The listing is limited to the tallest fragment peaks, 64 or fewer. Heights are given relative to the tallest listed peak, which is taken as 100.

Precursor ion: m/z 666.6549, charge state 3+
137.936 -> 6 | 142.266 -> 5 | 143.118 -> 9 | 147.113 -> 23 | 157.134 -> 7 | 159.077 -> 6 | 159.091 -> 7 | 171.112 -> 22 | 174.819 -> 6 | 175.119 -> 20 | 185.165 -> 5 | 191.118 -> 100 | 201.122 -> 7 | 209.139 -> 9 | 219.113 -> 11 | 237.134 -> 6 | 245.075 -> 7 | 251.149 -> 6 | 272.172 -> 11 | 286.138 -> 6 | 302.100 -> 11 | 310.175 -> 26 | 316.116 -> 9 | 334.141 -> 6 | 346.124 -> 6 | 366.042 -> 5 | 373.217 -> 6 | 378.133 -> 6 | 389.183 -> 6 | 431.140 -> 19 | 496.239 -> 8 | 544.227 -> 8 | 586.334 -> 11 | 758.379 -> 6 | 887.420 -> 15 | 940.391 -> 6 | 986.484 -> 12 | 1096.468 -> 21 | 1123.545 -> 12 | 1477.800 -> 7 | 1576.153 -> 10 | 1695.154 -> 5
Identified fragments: 191.118 = a2 | 175.119 = y1 | 431.140 = int(DDAE) | 887.420 = y8 | 1123.545 = y10 | 986.484 = y9 | 219.113 = b2 | 302.100 = int(DDA) | 586.334 = y5 | 316.116 = int(DAE) | 758.379 = y7 | 373.217 = y3 | 286.138 = int(VEG) | 334.141 = b3
Best hit: AFDDAEIIHVEGDVNPTR
Posterior probability: 0.99
Alternatives: none
Monoisotopic mass: 1996.9490 Da | Precursor error: -3.1 ppm | Matched intensity: 49% | Bonds covered: 9 of 17 | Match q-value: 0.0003 | Measured neutral mass: 1996.943 Da

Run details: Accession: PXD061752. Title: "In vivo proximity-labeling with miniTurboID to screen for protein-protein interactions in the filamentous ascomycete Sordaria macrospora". The specimen is from Sordaria macrospora. Experimental condition: material: mycelium, biotin affinity-enriched proteins; medium: Biomalt maize medium. The digest was prepared with trypsin. Data acquired on Q Exactive HF. Processing: isotope clusters collapsed and converted to charge 1; other peaks left as measured.